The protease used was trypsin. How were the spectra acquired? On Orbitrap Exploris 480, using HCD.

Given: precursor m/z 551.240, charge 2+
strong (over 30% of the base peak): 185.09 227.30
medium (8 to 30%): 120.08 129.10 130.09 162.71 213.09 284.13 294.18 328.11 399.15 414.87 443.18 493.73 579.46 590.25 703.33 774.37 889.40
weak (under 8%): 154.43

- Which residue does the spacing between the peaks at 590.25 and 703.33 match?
  The two peaks differ by 113.08; this matches leucine or isoleucine (L/I), residue mass 113.08.

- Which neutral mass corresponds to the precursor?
  Computed: 1100.465 Da. Method: (m/z − 1.00728) × 2.

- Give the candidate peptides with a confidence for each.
  DPN(+0.98)AIFC(+45.99)FK
Reliability: 0.99

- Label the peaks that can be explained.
  imm. F: 120.08
y1-H2O: 129.10
y1-NH3: 130.09
a2: 185.09
b2: 213.09
internal PN(+0.98)A: 284.13
y2: 294.18
b3: 328.11
b4: 399.15
y3: 443.18
y8++: 493.73
y4: 590.25
y5: 703.33
y6: 774.37
y7: 889.40

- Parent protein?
  Small ribosomal subunit protein eS24y (RPS24B, Q8LC83), residues 53 to 61; it is shared, with other genes numbering 1.